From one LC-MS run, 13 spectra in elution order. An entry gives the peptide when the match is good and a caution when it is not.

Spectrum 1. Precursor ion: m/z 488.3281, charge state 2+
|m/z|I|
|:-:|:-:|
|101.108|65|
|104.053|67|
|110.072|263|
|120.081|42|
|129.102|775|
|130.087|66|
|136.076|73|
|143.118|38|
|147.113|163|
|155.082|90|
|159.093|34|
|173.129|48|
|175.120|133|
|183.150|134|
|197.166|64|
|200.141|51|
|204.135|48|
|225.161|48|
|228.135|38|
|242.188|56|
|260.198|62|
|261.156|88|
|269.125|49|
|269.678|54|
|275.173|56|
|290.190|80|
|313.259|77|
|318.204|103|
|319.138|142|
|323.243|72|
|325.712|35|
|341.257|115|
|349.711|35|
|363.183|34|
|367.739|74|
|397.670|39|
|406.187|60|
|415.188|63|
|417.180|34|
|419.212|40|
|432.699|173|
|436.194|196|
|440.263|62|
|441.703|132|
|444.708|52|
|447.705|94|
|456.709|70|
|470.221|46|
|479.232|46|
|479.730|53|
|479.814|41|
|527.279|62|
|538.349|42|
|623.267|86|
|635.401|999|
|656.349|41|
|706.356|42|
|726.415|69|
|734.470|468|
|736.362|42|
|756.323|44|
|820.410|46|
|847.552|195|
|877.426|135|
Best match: KIVPHLLR (98%)
Monoisotopic mass: 974.6389 Da; Error: +2.8 ppm; From protein: HEAT repeat protein (MMP1033, Q6LYF8); Species: Methanococcus maripaludis; Measured neutral mass: 974.642 Da; Termini: one end was not made by the enzyme
Annotated peaks:
| m/z | ion |
|---|---|
| 101.108 | a1 |
| 110.072 | imm H |
| 175.120 | y1 |
| 225.161 | b2-17 |
| 242.188 | b2 |
| 269.678 | y4(2+) |
| 313.259 | a3 |
| 318.204 | y5(2+) |
| 323.243 | b3-18 |
| 341.257 | b3 |
| 367.739 | y6(2+) |
| 479.814 | parent-17(2+) |
| 538.349 | y4 |
| 635.401 | y5 |
| 734.470 | y6 |
| 847.552 | y7 |

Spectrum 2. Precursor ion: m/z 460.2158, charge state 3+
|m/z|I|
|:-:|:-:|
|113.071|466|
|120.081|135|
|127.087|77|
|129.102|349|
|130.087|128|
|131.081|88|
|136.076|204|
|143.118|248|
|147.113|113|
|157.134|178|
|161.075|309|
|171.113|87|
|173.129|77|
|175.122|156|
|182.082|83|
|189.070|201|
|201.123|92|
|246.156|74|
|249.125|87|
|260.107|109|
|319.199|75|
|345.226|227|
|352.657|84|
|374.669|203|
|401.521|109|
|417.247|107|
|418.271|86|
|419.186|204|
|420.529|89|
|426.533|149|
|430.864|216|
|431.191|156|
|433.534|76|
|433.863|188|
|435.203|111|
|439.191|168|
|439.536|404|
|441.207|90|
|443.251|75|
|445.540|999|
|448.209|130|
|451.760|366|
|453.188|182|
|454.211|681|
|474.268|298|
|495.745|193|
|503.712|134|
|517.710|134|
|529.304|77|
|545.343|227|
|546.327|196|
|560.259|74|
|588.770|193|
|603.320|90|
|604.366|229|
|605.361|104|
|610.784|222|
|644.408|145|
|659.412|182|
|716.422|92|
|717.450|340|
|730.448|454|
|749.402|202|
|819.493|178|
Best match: GTTEHVIEEVAR and a calcium ion in place of two protons (+37.947 Da), position not fixed by the fragments (75%)
Measured neutral mass: 1377.626 Da
Annotated peaks:
| m/z | ion |
|---|---|
| 131.081 | a2 |
| 175.122 | y1 |
| 246.156 | y2 |
| 345.226 | y3 |
| 441.207 | y11(3+) |
| 453.188 | b8(2+) |
| 454.211 | parent-18(3+) |
| 474.268 | y4 |
| 517.710 | b9(2+) |
| 560.259 | y9(2+) |
| 610.784 | y10(2+) |

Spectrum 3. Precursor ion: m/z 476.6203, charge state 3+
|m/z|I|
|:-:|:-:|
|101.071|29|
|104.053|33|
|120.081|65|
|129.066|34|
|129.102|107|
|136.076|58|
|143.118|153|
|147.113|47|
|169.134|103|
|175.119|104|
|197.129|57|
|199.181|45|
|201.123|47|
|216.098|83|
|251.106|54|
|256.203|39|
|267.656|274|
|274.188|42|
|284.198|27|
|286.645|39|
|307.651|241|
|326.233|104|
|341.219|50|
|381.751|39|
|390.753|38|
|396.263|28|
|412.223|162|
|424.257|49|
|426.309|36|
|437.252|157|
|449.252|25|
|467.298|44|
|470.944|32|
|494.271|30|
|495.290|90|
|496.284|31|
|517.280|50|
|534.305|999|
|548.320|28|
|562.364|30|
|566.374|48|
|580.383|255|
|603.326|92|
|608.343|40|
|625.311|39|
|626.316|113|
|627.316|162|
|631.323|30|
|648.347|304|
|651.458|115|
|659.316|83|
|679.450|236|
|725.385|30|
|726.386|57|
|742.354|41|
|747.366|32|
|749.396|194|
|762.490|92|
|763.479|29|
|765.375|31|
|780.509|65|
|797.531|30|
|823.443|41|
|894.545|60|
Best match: IK(+14.02)LGPGVTNPYVR (85%)
Monoisotopic mass: 1426.8296 Da; Error: +6.6 ppm; From protein: 5,10-methylenetetrahydromethanopterin reductase (mer, Q6M159); Species: Methanococcus maripaludis; Measured neutral mass: 1426.839 Da
Annotated peaks:
| m/z | ion |
|---|---|
| 136.076 | imm Y |
| 175.119 | y1 |
| 201.123 | int VT |
| 216.098 | int TN |
| 256.203 | b2 |
| 267.656 | y4(2+) |
| 274.188 | y2 |
| 381.751 | b8-18(2+) |
| 390.753 | b8(2+) |
| 412.223 | int VTNP |
| 426.309 | b4 |
| 437.252 | y3 |
| 470.944 | parent-17(3+) |
| 517.280 | y4-17 |
| 534.305 | y4 |
| 580.383 | b6 |
| 631.323 | y5-17 |
| 648.347 | y5 |
| 651.458 | a7 |
| 679.450 | b7 |
| 749.396 | y6 |
| 762.490 | b8-18 |
| 763.479 | b8-17 |
| 894.545 | b9 |

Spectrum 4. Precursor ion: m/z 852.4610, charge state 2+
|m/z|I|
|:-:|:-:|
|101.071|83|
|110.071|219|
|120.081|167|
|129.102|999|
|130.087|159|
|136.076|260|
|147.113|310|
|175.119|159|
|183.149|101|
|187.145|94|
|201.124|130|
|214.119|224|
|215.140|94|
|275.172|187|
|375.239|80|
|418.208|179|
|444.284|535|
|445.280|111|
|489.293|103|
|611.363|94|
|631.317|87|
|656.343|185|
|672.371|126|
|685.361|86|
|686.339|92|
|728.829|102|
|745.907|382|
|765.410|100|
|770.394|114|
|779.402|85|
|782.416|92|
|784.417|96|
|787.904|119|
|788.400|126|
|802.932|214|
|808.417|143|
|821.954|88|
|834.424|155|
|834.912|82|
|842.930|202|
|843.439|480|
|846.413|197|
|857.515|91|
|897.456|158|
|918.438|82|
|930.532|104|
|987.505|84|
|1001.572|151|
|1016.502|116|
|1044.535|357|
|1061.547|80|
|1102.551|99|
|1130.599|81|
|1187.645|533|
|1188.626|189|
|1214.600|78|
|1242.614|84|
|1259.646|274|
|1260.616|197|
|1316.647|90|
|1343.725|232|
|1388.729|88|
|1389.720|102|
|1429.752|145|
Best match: VNFGVGEAGDRLTIGAK (99%)
Monoisotopic mass: 1702.9002 Da; Error: +4.2 ppm; From protein: Large ribosomal subunit protein uL5 (rpl5, Q6LXE0); Species: Methanococcus maripaludis; Measured neutral mass: 1702.907 Da; Termini: one end was not made by the enzyme
Annotated peaks:
| m/z | ion |
|---|---|
| 120.081 | imm F |
| 129.102 | y1-18 |
| 130.087 | y1-17 |
| 147.113 | y1 |
| 201.124 | y2-17 |
| 214.119 | b2 |
| 275.172 | y3 |
| 418.208 | b4 |
| 672.371 | y14(2+) |
| 745.907 | y15(2+) |
| 770.394 | b16-18(2+) |
| 779.402 | b16(2+) |
| 802.932 | y16(2+) |
| 843.439 | parent-18(2+) |
| 930.532 | y9 |
| 1001.572 | y10 |
| 1130.599 | y11 |
| 1187.645 | y12 |
| 1316.647 | b13 |
| 1343.725 | y14 |
| 1429.752 | b14 |

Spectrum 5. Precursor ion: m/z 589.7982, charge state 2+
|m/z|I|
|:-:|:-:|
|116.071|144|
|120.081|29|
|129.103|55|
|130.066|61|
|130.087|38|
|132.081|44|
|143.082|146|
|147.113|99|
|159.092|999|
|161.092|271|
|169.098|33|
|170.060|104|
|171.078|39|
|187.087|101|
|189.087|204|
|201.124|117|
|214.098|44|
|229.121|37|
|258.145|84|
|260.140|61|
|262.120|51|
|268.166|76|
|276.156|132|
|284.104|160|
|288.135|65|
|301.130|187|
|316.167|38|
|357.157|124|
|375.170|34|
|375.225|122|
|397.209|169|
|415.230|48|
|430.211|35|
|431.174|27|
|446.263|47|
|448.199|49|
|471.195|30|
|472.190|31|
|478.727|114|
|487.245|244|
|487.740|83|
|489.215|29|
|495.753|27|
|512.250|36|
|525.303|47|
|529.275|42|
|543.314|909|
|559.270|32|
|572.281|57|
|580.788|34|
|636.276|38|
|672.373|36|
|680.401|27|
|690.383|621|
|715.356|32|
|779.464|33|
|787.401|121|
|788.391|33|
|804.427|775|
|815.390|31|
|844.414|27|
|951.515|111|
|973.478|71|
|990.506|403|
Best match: STWNFPAVEK (99%)
Monoisotopic mass: 1177.5768 Da; Error: +4.3 ppm; From protein: Coenzyme F420 hydrogenase subunit alpha (fruA, Q6LXG9); Species: Methanococcus maripaludis; Measured neutral mass: 1177.582 Da; Termini: one end was not made by the enzyme
Annotated peaks:
| m/z | ion |
|---|---|
| 120.081 | imm F |
| 129.103 | y1-18 |
| 130.087 | y1-17 |
| 147.113 | y1 |
| 159.092 | imm W |
| 161.092 | a2 |
| 169.098 | int PA |
| 171.078 | b2-18 |
| 189.087 | b2 |
| 201.124 | int VE-28 |
| 229.121 | int VE |
| 258.145 | y2-18 |
| 260.140 | int TW-28 |
| 262.120 | int NF |
| 268.166 | int PAV |
| 276.156 | y2 |
| 288.135 | int TW |
| 301.130 | int WN |
| 316.167 | int FPA |
| 357.157 | b3-18 |
| 375.170 | b3 |
| 375.225 | y3 |
| 397.209 | int PAVE |
| 430.211 | int NFPA |
| 446.263 | y4 |
| 448.199 | int WNF |
| 471.195 | b4-18 |
| 487.245 | y8-17(2+) |
| 489.215 | b4 |
| 495.753 | y8(2+) |
| 525.303 | y5-18 |
| 543.314 | y5 |
| 580.788 | parent-18(2+) |
| 636.276 | b5 |
| 672.373 | y6-18 |
| 690.383 | y6 |
| 787.401 | y7-17 |
| 804.427 | y7 |
| 973.478 | y8-17 |
| 990.506 | y8 |

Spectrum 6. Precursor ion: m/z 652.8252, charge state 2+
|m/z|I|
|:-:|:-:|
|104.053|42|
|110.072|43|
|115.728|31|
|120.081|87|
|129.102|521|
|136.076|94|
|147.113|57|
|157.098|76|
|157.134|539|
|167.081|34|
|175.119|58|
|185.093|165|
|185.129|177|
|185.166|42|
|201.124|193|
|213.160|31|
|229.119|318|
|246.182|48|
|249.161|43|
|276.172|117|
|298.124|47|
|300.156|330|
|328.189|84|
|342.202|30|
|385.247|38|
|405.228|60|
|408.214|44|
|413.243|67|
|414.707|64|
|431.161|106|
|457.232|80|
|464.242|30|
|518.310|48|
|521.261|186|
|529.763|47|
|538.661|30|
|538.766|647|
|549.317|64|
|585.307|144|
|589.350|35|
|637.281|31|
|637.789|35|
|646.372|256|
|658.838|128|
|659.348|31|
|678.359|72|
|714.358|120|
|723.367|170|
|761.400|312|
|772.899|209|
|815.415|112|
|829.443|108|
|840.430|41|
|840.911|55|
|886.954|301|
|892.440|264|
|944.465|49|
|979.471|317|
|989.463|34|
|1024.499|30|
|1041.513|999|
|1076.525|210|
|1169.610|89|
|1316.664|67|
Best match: LDPSMDGAIRVM (99%)
Monoisotopic mass: 1303.6264 Da; Error: +7.2 ppm; From protein: Cell division protein FtsZ (ftsz2, Q6LX52); Species: Methanococcus maripaludis; Measured neutral mass: 1303.636 Da; Termini: one end was not made by the enzyme
Annotated peaks:
| m/z | ion |
|---|---|
| 104.053 | imm M |
| 201.124 | a2 |
| 229.119 | b2 |
| 405.228 | y3 |
| 431.161 | int DPSM |
| 518.310 | y4 |
| 529.763 | y10-18(2+) |
| 538.766 | y10(2+) |
| 589.350 | y5 |
| 646.372 | y6 |
| 761.400 | y7 |
| 892.440 | y8 |
| 979.471 | y9 |
| 1076.525 | y10 |

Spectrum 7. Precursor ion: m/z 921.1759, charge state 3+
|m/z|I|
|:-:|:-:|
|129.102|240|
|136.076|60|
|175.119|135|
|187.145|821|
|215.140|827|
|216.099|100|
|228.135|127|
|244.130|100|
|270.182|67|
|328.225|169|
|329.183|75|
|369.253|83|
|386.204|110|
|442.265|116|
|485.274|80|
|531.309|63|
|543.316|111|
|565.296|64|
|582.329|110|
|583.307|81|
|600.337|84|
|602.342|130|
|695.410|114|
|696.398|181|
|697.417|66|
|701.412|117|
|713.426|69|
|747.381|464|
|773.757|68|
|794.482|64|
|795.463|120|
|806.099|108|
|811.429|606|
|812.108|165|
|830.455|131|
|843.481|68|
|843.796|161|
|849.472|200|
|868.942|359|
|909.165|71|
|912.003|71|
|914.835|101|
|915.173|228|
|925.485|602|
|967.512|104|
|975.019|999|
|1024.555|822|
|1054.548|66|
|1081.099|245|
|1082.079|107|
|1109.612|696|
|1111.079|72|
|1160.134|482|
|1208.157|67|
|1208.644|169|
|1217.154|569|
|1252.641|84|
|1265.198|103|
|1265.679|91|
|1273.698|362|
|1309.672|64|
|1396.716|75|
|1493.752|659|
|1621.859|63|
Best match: TLLNTGLVVIDKPSGPTSHEVAAWVR with an M+1 precursor (99%)
Monoisotopic mass: 2759.4970 Da; From protein: Probable tRNA pseudouridine synthase B (truB, Q6LWM3); Species: Methanococcus maripaludis; Measured neutral mass: 2760.506 Da (M+1 peak)
Annotated peaks:
| m/z | ion |
|---|---|
| 175.119 | y1 |
| 187.145 | a2 |
| 215.140 | b2 |
| 216.099 | int NT |
| 228.135 | int LN |
| 244.130 | int DK |
| 270.182 | int GLV |
| 328.225 | b3 |
| 329.183 | int LNT |
| 369.253 | int GLVV |
| 386.204 | int LNTG |
| 442.265 | b4 |
| 531.309 | y4 |
| 543.316 | b5 |
| 582.329 | b6-18 |
| 583.307 | b6-17 |
| 600.337 | b6 |
| 602.342 | y5 |
| 695.410 | b7-18 |
| 696.398 | b7-17 |
| 701.412 | y6 |
| 713.426 | b7 |
| 747.381 | y14(2+) |
| 794.482 | b8-18 |
| 795.463 | b8-17 |
| 811.429 | y15(2+) |
| 830.455 | y7 |
| 849.472 | y24(3+) |
| 868.942 | y16(2+) |
| 914.835 | parent-18(3+) |
| 915.173 | parent-17(3+) |
| 925.485 | y17(2+) |
| 967.512 | y8 |
| 975.019 | y18(2+) |
| 1024.555 | y19(2+) |
| 1054.548 | y9 |
| 1081.099 | y20(2+) |
| 1109.612 | y21(2+) |
| 1160.134 | y22(2+) |
| 1208.157 | y23-18(2+) |
| 1208.644 | y23-17(2+) |
| 1217.154 | y23(2+) |
| 1252.641 | y11 |
| 1273.698 | y24(2+) |
| 1309.672 | y12 |
| 1396.716 | y13 |
| 1493.752 | y14 |
| 1621.859 | y15 |

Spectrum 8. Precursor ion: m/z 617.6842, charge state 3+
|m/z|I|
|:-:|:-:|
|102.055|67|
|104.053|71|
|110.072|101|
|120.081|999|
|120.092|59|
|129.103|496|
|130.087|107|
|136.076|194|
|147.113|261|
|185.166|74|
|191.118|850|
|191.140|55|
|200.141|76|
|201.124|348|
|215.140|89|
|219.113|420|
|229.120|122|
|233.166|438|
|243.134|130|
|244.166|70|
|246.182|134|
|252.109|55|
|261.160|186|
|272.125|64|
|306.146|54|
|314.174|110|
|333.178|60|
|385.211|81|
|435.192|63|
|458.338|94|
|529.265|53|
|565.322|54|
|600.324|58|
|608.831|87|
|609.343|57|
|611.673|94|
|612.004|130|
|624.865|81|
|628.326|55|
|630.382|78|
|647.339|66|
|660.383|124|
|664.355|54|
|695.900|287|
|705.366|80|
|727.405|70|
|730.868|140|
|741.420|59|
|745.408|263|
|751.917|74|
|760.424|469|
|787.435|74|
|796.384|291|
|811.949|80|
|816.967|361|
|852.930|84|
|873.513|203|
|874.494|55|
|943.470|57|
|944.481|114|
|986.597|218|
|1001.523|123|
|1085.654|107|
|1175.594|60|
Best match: AFLEAAYVLKN(+0.98)GDIVVK (99%)
Monoisotopic mass: 1850.0190 Da; Error: +6.4 ppm; From protein: Tungsten containing formylmethanofuran dehydrogenase, subunit A (fwdA, Q6LXU8); Species: Methanococcus maripaludis; Measured neutral mass: 1850.031 Da
Annotated peaks:
| m/z | ion |
|---|---|
| 102.055 | imm E |
| 120.081 | imm F |
| 129.103 | y1-18 |
| 130.087 | y1-17 |
| 136.076 | imm Y |
| 147.113 | y1 |
| 191.118 | a2 |
| 201.124 | int DI-28 |
| 215.140 | int LE-28 |
| 219.113 | b2 |
| 229.120 | int DI |
| 233.166 | int FL-28 |
| 243.134 | int LE |
| 246.182 | y2 |
| 261.160 | int FL |
| 272.125 | int EAA |
| 306.146 | int AAY |
| 314.174 | int LEA |
| 385.211 | int LEAA |
| 435.192 | int EAAY |
| 458.338 | y4 |
| 611.673 | parent-18(3+) |
| 612.004 | parent-17(3+) |
| 624.865 | y11(2+) |
| 630.382 | y6 |
| 660.383 | y12(2+) |
| 695.900 | y13(2+) |
| 727.405 | y7-18 |
| 745.408 | y7 |
| 751.917 | y14-17(2+) |
| 760.424 | y14(2+) |
| 816.967 | y15(2+) |
| 873.513 | y8 |
| 986.597 | y9 |
| 1085.654 | y10 |

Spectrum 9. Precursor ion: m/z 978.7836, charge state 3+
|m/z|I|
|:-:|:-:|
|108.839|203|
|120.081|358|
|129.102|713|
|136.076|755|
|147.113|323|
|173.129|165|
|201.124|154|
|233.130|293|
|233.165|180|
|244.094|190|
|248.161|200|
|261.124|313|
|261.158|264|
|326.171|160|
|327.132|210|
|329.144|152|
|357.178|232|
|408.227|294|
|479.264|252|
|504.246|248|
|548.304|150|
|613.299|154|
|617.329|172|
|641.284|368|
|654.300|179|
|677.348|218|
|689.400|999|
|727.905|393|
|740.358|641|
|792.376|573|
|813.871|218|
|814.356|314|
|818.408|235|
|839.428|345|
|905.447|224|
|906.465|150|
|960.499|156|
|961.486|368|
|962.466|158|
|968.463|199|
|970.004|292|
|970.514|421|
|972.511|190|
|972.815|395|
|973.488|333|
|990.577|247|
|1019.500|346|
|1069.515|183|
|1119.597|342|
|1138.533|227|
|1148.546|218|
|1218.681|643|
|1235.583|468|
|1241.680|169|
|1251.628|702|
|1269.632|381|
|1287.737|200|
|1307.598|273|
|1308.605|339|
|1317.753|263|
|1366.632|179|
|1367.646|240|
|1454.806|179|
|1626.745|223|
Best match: FLNELSNPDNYPYMSENIDENSVTK with an M+1 precursor (99%)
Monoisotopic mass: 2932.3073 Da; From protein: HEAT repeat protein (MMP1033, Q6LYF8); Species: Methanococcus maripaludis; Measured neutral mass: 2933.329 Da (M+1 peak)
Annotated peaks:
| m/z | ion |
|---|---|
| 120.081 | imm F |
| 129.102 | y1-18 |
| 136.076 | imm Y |
| 147.113 | y1 |
| 233.165 | a2 |
| 248.161 | y2 |
| 261.158 | b2 |
| 327.132 | int NPD |
| 357.178 | int LNE |
| 504.246 | b4 |
| 548.304 | y5 |
| 617.329 | b5 |
| 677.348 | y6 |
| 792.376 | y7 |
| 813.871 | y14(2+) |
| 818.408 | b7 |
| 905.447 | y8 |
| 1019.500 | y9 |
| 1148.546 | y10 |
| 1235.583 | y11 |
| 1307.598 | b11 |
| 1308.605 | b11 isotope |
| 1366.632 | y12 |
| 1367.646 | y12 isotope |
| 1626.745 | y14 |

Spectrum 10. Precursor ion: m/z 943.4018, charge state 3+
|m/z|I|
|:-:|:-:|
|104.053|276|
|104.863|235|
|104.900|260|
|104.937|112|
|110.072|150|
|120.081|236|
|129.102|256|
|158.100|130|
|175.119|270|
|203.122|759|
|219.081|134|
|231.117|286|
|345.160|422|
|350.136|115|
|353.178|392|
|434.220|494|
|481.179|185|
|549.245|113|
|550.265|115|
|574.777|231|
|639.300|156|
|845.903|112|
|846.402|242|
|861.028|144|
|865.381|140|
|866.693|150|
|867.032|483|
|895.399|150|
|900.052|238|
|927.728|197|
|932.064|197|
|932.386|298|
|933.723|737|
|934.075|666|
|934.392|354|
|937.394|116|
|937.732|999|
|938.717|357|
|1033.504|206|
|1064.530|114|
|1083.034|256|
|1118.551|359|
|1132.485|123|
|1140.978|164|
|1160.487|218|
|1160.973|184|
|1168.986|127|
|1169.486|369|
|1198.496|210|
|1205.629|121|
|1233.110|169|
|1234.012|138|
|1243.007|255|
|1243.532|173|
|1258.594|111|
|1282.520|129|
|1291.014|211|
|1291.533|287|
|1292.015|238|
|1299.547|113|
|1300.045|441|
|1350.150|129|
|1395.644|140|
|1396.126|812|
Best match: MVNFGSAMFDVANEEGLASDRDQMR, carrying a calcium ion in place of two protons (+37.947 Da) at an undetermined site (40%)
Measured neutral mass: 2827.184 Da
Annotated peaks:
| m/z | ion |
|---|---|
| 104.053 | imm M |
| 120.081 | imm F |
| 175.119 | y1 |
| 203.122 | a2 |
| 231.117 | b2 |
| 345.160 | b3 |
| 353.178 | y5(2+) |
| 434.220 | y3 |
| 549.245 | b5 |
| 574.777 | y10(2+) |
| 639.300 | y11(2+) |
| 845.903 | y15(2+) |
| 866.693 | y23(3+) |
| 937.394 | parent-18(3+) |
| 937.732 | parent-17(3+) |
| 1168.986 | y21(2+) |
| 1234.012 | y22-17(2+) |
| 1291.014 | y23-17(2+) |
| 1299.547 | y23(2+) |

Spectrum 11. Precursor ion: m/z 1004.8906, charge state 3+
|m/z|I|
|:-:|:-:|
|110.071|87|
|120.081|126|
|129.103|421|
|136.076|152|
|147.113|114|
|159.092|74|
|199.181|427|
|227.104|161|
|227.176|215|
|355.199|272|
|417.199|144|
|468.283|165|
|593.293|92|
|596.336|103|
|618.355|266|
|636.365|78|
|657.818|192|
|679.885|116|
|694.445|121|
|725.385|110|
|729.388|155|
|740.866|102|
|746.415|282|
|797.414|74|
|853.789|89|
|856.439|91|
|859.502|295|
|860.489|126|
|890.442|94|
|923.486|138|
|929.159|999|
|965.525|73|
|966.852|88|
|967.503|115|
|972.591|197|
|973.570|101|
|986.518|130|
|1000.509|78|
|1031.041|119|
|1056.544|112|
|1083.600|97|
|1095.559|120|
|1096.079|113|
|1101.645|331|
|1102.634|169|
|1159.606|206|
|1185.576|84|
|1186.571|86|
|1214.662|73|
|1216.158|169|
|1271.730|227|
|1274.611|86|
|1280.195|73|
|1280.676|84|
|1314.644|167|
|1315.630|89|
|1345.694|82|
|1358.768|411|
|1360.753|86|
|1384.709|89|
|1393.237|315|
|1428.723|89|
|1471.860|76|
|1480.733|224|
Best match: ILPEKIQEMSLEEISGIELIQGNKTAK with an M+1 precursor (50%); alternatively IIPEKIQEMSLEEISGIELIQGNKTAK with an M+1 precursor (50%)
The sequence fits with Ile and with Leu.
Measured neutral mass: 3011.650 Da (M+1 peak)
Annotated peaks, assuming the first:
| m/z | ion |
|---|---|
| 129.103 | y1-18 |
| 147.113 | y1 |
| 199.181 | a2 |
| 227.104 | int PE |
| 227.176 | b2 |
| 355.199 | int PEK |
| 468.283 | int LPEK |
| 596.336 | int PEKIQ |
| 618.355 | y6 |
| 636.365 | y12(2+) |
| 679.885 | y13(2+) |
| 694.445 | b6 |
| 725.385 | int PEKIQE |
| 729.388 | y7-17 |
| 746.415 | y7 |
| 859.502 | y8 |
| 929.159 | y25(3+) |
| 965.525 | y18(2+) |
| 966.852 | y26(3+) |
| 972.591 | y9 |
| 1031.041 | y19(2+) |
| 1083.600 | y10-18 |
| 1095.559 | y20(2+) |
| 1101.645 | y10 |
| 1159.606 | y21(2+) |
| 1216.158 | y22(2+) |
| 1271.730 | y12 |
| 1280.195 | y23(2+) |
| 1358.768 | y13 |
| 1384.709 | y25-17(2+) |
| 1393.237 | y25(2+) |
| 1471.860 | y14 |

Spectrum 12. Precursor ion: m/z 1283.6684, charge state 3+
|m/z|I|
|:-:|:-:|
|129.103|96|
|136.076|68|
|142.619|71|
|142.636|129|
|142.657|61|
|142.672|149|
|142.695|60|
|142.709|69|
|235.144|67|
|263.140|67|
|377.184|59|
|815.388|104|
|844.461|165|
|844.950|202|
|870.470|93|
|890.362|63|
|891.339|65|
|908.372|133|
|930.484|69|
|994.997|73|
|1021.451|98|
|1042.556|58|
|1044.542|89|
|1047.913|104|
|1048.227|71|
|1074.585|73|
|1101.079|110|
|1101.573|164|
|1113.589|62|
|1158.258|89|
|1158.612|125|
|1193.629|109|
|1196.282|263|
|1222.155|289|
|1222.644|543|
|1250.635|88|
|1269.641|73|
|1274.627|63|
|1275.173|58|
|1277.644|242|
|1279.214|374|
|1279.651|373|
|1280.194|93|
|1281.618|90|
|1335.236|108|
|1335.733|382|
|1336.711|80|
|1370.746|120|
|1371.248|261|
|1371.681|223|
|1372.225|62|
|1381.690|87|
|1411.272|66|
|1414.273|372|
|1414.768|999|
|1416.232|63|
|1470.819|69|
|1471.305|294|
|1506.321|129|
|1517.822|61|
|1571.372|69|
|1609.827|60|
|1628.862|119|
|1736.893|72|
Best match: VYNSEDEAISAILGGKIVEGDVIVIRYEGPSGGPGMR with an M+1 precursor (90%)
Monoisotopic mass: 3846.9462 Da; From protein: Dihydroxy-acid dehydratase (ilvD, Q6M0F3); Species: Methanococcus maripaludis; Measured neutral mass: 3847.983 Da (M+1 peak)
Annotated peaks:
| m/z | ion |
|---|---|
| 136.076 | imm Y |
| 235.144 | a2 |
| 263.140 | b2 |
| 377.184 | b3 |
| 815.388 | y9 |
| 844.461 | y16(2+) |
| 890.362 | b8-18 |
| 891.339 | b8-17 |
| 908.372 | b8 |
| 930.484 | b18(2+) |
| 994.997 | b19(2+) |
| 1021.451 | b9 |
| 1044.542 | y20(2+) |
| 1101.079 | y21(2+) |
| 1101.573 | y21(2+) isotope |
| 1193.629 | y23(2+) |
| 1222.155 | y24(2+) |
| 1277.644 | parent-17(3+) |
| 1335.236 | y26(2+) |
| 1335.733 | y26(2+) isotope |
| 1370.746 | y27(2+) |
| 1371.248 | b26(2+) |
| 1414.273 | y28(2+) |
| 1414.768 | y28(2+) isotope |
| 1470.819 | y29(2+) |
| 1506.321 | y30(2+) |
| 1628.862 | b31-18(2+) |

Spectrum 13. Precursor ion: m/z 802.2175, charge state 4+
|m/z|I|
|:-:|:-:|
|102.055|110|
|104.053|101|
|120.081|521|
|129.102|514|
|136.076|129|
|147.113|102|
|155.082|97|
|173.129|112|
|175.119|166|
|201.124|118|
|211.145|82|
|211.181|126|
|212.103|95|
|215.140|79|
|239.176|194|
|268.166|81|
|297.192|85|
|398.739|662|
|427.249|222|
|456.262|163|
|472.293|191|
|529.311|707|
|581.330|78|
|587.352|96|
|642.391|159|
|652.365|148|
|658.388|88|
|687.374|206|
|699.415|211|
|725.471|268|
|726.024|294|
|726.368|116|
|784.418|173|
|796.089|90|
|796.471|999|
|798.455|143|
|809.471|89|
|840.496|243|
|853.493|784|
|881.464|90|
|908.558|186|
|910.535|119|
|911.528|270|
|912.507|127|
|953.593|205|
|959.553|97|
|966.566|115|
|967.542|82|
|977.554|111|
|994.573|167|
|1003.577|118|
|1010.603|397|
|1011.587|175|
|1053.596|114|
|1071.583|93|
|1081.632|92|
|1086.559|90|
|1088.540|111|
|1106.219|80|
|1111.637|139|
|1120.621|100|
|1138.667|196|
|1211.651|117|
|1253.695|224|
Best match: LLKEALNEVPLEKIDLVSFSLGPGLGPSLR with an M+1 precursor (65%); alternatively LLKEALN(+0.98)EVPLEKIDLVSFSLGPGLGPSLR (25%)
The 1 Da shift has two readings: isotope or deamidation.
From protein: Probable bifunctional tRNA threonylcarbamoyladenosine biosynthesis protein (MMP0415, Q6M056); Species: Methanococcus maripaludis; Measured neutral mass: 3204.841 Da (M+1 peak)
Annotated peaks, assuming the first:
| m/z | ion |
|---|---|
| 102.055 | imm E |
| 120.081 | imm F |
| 155.082 | int GP |
| 173.129 | int SL-28 |
| 175.119 | y1 |
| 201.124 | int SL |
| 211.145 | int PL |
| 212.103 | int GPG |
| 268.166 | int LGP |
| 398.739 | y8(2+) |
| 427.249 | y9(2+) |
| 456.262 | b8(2+) |
| 472.293 | y4 |
| 529.311 | y5 |
| 642.391 | y6 |
| 699.415 | y7 |
| 796.471 | y8 |
| 853.493 | y9 |
| 911.528 | b8 |
| 959.553 | b17(2+) |
| 966.566 | y10 |
| 994.573 | b18-17(2+) |
| 1010.603 | b9 |
| 1053.596 | y11 |
| 1111.637 | b20-17(2+) |
| 1138.667 | y22-18(2+) |
| 1253.695 | b23(2+) |

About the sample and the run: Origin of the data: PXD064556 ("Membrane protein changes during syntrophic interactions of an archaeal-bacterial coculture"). Species listed for the study: Nitratidesulfovibrio vulgaris str. Hildenborough and Methanococcus maripaludis S2. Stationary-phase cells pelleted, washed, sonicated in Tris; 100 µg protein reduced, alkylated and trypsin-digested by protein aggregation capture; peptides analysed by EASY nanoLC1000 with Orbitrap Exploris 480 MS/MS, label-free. Sample details: treatment: monoculture; material: whole cells; medium: CCMA medium, anaerobic, 37 °C; time: stationary phase. The proteins had been digested by trypsin. Mass spectrometer: Orbitrap Exploris 480. Fragmentation method: HCD.